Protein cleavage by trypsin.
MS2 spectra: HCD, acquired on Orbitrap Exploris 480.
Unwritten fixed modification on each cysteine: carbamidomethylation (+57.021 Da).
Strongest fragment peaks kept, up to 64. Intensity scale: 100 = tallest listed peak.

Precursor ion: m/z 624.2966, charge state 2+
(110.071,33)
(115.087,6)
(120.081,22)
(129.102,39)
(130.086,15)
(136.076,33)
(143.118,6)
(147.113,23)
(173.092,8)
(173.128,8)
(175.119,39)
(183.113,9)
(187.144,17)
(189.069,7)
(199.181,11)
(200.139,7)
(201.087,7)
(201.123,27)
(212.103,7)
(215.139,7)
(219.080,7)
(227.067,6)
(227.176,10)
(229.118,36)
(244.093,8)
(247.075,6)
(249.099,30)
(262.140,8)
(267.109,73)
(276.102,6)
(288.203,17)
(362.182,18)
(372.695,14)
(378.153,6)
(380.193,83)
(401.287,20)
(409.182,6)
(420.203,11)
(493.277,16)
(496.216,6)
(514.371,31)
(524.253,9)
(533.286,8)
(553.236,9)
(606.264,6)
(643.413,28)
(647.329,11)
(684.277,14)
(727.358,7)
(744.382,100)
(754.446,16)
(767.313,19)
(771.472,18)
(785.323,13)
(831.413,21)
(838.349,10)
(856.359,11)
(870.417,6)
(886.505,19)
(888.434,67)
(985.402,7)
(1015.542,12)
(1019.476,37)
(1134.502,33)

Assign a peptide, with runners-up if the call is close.
IDMGSPNINMR
Match probability: 0.99

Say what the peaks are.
[(744.382, "y6"), (888.434, "y8"), (175.119, "y1"), (1019.476, "y9"), (229.118, "b2"), (1134.502, "y10"), (201.123, "a2"), (831.413, "y7"), (372.695, "y6^2+"), (420.203, "y3"), (647.329, "y5"), (533.286, "y4"), (727.358, "y6-NH3"), (276.102, "internal MGS"), (870.417, "y8-H2O")]
Likely co-fragmented peptide: AAEHSGMTAEDQELLLR (3+), giving y2 288.203, y3 401.287, b4 409.182, b5 496.216, y4 514.371, b6 553.236, y5 643.413, b7 684.277, y6 771.472, b8 785.323, b9 856.359, b10 985.402, y8 1015.542